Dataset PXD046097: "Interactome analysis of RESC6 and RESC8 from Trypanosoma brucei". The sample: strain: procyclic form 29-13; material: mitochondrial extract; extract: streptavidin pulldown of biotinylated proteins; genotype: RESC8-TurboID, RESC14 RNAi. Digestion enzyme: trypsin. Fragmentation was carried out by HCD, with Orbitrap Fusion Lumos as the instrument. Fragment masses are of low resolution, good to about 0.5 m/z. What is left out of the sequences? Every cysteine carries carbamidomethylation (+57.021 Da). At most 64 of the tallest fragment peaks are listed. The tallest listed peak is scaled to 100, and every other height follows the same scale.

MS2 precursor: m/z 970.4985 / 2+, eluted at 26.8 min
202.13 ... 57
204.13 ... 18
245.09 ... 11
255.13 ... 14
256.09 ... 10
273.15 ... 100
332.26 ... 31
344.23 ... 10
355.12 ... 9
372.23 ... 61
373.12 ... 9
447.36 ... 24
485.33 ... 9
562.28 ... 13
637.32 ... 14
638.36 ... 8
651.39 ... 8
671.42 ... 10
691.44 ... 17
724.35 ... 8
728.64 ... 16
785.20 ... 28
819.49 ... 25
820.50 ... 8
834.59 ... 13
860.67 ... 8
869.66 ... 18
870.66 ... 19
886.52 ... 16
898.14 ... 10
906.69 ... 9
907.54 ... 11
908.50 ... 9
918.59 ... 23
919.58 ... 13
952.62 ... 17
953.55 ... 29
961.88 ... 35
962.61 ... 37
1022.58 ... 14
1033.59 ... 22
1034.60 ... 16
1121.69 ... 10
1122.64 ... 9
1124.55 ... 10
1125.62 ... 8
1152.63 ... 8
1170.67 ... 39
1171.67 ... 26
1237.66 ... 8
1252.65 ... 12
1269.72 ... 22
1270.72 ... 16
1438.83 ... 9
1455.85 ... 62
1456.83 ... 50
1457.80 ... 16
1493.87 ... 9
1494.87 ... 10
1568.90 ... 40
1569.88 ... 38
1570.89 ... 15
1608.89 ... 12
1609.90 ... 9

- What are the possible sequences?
  NSAVLGEVHDVKEDDKGK - 99%

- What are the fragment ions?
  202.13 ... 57 b2
204.13 ... 18 y2
245.09 ... 11 a3
255.13 ... 14 b3-H2O
256.09 ... 10 ?
273.15 ... 100 b3
332.26 ... 31 y3
344.23 ... 10 a4
355.12 ... 9 ?
372.23 ... 61 b4
373.12 ... 9 b4 iso1
447.36 ... 24 y4
485.33 ... 9 b5
562.28 ... 13 y5
637.32 ... 14 ?
638.36 ... 8 ?
651.39 ... 8 ?
671.42 ... 10 b7
691.44 ... 17 y6
724.35 ... 8 ?
728.64 ... 16 y13^2+
785.20 ... 28 y14^2+
819.49 ... 25 y7
820.50 ... 8 y7 iso1
834.59 ... 13 y15^2+
860.67 ... 8 ?
869.66 ... 18 ?
870.66 ... 19 ?
886.52 ... 16 ?
898.14 ... 10 ?
906.69 ... 9 ?
907.54 ... 11 b9
908.50 ... 9 ?
918.59 ... 23 y8
919.58 ... 13 y8 iso1
952.62 ... 17 ?
953.55 ... 29 ?
961.88 ... 35 parent-H2O^2+
962.61 ... 37 ?
1022.58 ... 14 b10
1033.59 ... 22 y9
1034.60 ... 16 y9 iso1
1121.69 ... 10 b11
1122.64 ... 9 ?
1124.55 ... 10 ?
1125.62 ... 8 ?
1152.63 ... 8 y10-H2O
1170.67 ... 39 y10
1171.67 ... 26 y10 iso1
1237.66 ... 8 ?
1252.65 ... 12 y11-NH3
1269.72 ... 22 y11
1270.72 ... 16 y11 iso1
1438.83 ... 9 y13-NH3
1455.85 ... 62 y13
1456.83 ... 50 y13 iso1
1457.80 ... 16 ?
1493.87 ... 9 b14
1494.87 ... 10 b14 iso1
1568.90 ... 40 y14
1569.88 ... 38 y14 iso1
1570.89 ... 15 ?
1608.89 ... 12 b15
1609.90 ... 9 b15 iso1